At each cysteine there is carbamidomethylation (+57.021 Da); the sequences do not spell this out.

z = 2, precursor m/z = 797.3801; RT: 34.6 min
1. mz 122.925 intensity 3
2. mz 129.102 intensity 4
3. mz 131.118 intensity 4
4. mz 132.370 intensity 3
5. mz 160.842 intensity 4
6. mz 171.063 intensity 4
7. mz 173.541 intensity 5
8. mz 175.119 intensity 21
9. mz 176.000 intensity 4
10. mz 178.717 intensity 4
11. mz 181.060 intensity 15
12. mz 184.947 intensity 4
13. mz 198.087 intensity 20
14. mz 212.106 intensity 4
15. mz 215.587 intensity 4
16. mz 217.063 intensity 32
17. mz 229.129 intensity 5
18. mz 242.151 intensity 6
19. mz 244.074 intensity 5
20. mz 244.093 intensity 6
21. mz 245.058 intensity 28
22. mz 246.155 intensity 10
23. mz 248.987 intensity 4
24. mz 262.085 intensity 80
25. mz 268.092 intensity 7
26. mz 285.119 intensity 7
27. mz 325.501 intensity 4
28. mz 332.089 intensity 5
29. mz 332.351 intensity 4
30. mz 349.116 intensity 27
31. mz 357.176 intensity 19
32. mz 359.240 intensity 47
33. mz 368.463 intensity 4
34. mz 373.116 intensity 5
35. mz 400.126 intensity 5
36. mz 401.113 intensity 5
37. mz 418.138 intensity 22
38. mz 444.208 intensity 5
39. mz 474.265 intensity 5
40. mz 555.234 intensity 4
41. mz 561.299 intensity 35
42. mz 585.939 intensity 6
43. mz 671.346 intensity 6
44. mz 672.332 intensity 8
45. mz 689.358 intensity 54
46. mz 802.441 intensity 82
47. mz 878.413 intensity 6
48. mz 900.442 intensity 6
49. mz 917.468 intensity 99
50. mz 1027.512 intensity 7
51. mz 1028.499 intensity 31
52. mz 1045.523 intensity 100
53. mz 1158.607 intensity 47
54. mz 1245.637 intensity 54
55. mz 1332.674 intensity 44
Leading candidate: M(ox)NSSLQDIQSDIAR (confident)
Theoretical neutral mass: 1592.7464 Da
Matched intensity: 86%
Bonds covered: 12 of 13
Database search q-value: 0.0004
Neutral mass: 1592.746 Da
Residues whose order the peaks leave open: M1-N2
Ion assignments: 175.119 y1; 198.087 b2-CH4SO; 229.129 y2-NH3; 242.151 int. LQ; 244.074 b2-H2O; 244.093 int. QD; 245.058 b2-NH3; 246.155 y2; 262.085 b2; 285.119 b3-CH4SO; 332.089 b3-NH3; 349.116 b3; 357.176 int. LQD; 359.240 y3; 418.138 b4-H2O; 444.208 int. SLQD; 474.265 y4; 561.299 y5; 671.346 y6-H2O; 672.332 y6-NH3; 689.358 y6; 802.441 y7; 900.442 y8-NH3; 917.468 y8; 1027.512 y9-H2O; 1028.499 y9-NH3; 1045.523 y9; 1158.607 y10; 1245.637 y11; 1332.674 y12

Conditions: Protease used: trypsin. Mass spectrometer used: Orbitrap Fusion.